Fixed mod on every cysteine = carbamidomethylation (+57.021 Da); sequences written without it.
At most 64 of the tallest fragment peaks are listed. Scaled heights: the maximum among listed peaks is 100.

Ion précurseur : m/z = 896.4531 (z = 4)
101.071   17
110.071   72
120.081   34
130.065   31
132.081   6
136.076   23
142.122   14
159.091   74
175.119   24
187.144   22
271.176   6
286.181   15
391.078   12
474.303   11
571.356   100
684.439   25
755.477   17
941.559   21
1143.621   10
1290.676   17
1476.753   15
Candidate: LTQNDVGHPFSLAVFEDHVWFSDWAIPSVIR (90%)
Elemental formula: C168H240N42O46; Calculated mass: 3581.7732 Da; Precursor error: +2.8 ppm; Protein's organism: Rattus norvegicus
Peak assignments: 571.36: y5; 159.09: imm W; 110.07: imm H; 120.08: imm F; 684.44: y6; 175.12: y1; 187.14: a2; 941.56: y8; 755.48: y7; 1290.68: y11; 101.07: imm Q; 286.18: y5++; 1476.75: y12; 474.30: y4; 1143.62: y10; 271.18: y2-NH3

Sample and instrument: Sample source (organism): Rattus norvegicus. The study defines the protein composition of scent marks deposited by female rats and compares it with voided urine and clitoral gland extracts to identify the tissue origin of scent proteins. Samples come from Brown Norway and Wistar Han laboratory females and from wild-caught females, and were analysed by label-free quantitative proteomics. Experimental condition: method: nanoLC-MS/MS, data-dependent acquisition, label-free. Proteins were cut into peptides with trypsin.